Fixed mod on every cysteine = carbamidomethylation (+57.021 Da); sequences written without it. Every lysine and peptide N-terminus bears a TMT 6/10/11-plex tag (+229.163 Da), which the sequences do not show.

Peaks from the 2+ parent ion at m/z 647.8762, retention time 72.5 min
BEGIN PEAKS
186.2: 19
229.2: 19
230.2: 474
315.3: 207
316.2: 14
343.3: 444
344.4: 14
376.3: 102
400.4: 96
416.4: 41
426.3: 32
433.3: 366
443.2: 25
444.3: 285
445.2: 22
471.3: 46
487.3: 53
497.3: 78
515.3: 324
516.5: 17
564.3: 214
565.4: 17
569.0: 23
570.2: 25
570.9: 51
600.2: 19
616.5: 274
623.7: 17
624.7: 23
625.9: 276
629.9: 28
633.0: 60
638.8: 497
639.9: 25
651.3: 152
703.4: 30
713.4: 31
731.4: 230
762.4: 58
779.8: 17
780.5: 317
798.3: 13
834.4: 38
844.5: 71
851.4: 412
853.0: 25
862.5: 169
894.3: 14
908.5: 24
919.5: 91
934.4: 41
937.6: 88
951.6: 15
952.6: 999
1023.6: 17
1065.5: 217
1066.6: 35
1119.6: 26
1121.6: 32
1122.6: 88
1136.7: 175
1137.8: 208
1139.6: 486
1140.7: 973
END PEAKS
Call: LTAESMGK
Confidence in the match: confident, 99%
Molecular formula: C50[13C]8H101N11[15N]2O17S
Precursor mass error: +0.8 ppm
Explained intensity: 59%
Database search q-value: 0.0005
Protein's organism: Paratrimastix pyriformis
Measured neutral mass: 1293.738 Da
Fragment assignments:
  952.6 y7
  638.8 precursor-18^2
  343.3 b1
  851.4 y6
  433.3 y2
  515.3 b3
  780.5 y5
  444.3 b2
  616.5 a4
  731.4 b5
  564.3 y3
  315.3 a1
  862.5 b6
  651.3 y4
  376.3 y1
  919.5 b7
  497.3 b3-18
  844.5 b6-18
  762.4 y5-18
  487.3 a3
  934.4 y7-18
  426.3 b2-18
  713.4 b5-18
  703.4 a5
  445.2 b2+i
  565.4 y3+i
  516.5 b3+i

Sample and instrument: Biological source: Paratrimastix pyriformis. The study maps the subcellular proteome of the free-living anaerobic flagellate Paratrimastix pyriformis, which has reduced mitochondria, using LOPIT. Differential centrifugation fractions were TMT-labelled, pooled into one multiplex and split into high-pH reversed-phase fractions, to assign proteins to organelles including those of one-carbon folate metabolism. Sample details: material: cells; tmt channels: differential centrifugation subcellular fractions (LOPIT). The sample was digested using trypsin. Precursors were fragmented using CID; instrument: Orbitrap Fusion. Fragment m/z values are accurate only to about 0.5.